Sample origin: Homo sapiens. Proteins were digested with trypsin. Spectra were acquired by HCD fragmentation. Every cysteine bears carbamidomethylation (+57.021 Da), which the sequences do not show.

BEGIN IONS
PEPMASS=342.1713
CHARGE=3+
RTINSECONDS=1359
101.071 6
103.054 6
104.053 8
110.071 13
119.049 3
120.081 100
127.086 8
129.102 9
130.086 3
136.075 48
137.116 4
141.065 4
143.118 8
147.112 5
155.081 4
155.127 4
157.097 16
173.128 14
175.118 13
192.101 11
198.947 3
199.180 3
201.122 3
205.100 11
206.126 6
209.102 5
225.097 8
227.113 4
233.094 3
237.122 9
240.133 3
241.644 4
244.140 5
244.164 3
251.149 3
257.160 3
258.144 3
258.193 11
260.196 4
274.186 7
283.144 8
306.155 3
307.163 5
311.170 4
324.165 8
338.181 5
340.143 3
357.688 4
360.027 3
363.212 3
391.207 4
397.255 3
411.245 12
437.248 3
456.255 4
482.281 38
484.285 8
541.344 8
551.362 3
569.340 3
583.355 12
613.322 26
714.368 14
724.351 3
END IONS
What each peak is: 175.118 (y1+); 274.186 (y2+); 411.245 (y3+); 206.126 (y3++); 482.281 (y4+); 241.644 (y4++); 613.322 (y5+); 307.163 (y5++); 714.368 (y6+); 357.688 (y6++); 257.160 (y2-NH3+); 283.144 (a2+); 205.100 (int. TM-CO); 209.102 (int. AH); 233.094 (int. TM); 340.143 (int. MAH); 104.053 (Imm-M); 110.071 (Imm-H); 120.081 (Imm-F); 136.075 (Imm-Y)
Candidates, best first:
* FYTMAHVR, 0.99
Modified residues: none
Formula: C47H69N13O11S
Mass error: -3.8 ppm
Backbone bonds with an ion: 6 of 7
Precursor neutral mass: 1023.492 Da